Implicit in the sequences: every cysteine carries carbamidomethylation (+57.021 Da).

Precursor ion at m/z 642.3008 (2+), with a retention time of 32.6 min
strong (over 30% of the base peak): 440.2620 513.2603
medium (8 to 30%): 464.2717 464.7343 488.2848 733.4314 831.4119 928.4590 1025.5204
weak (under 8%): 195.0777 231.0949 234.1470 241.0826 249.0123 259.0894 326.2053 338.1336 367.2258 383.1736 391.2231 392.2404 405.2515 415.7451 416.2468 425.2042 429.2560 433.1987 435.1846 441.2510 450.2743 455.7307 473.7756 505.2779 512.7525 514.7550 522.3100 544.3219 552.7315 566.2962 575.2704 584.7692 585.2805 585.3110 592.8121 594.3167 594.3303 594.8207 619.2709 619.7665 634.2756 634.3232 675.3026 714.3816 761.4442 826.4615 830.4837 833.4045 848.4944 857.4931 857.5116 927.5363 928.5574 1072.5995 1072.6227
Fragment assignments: 231.0949 a2, 241.0826 b2-H2O, 259.0894 b2, 338.1336 b3-H2O, 367.2258 y7-H3PO4^2, 415.7451 y8-H3PO4^2, 435.1846 b4-H2O, 440.2620 y4, 455.7307 y8-H2O^2, 464.2717 y9-H3PO4^2, 464.7343 y8^2, 513.2603 y9^2, 733.4314 y7-H3PO4, 830.4837 y8-H3PO4, 831.4119 y7, 927.5363 y9-H3PO4, 928.4590 y8, 1025.5204 y9
Assignment: EEPPPLT(+79.97)PPAR 0.90
Modified residues: phosphorylation on T7
Elemental formula: C54H87N14O20P
Calculated monoisotopic mass: 1282.5959 Da
Mass error: -6.9 ppm
Share of listed intensity explained: 70%
Cleavages seen: 4 of 10
Source protein: 182 kDa tankyrase-1-binding protein (TNKS1BP1, Q9C0C2)
Observed mass: 1282.587 Da
Residues whose order the peaks leave open: P5-T7, P8-R11

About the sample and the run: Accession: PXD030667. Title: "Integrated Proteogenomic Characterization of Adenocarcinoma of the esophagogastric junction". Source species: Homo sapiens. The digest was prepared with trypsin. The experiment used autoflex as its mass spectrometer.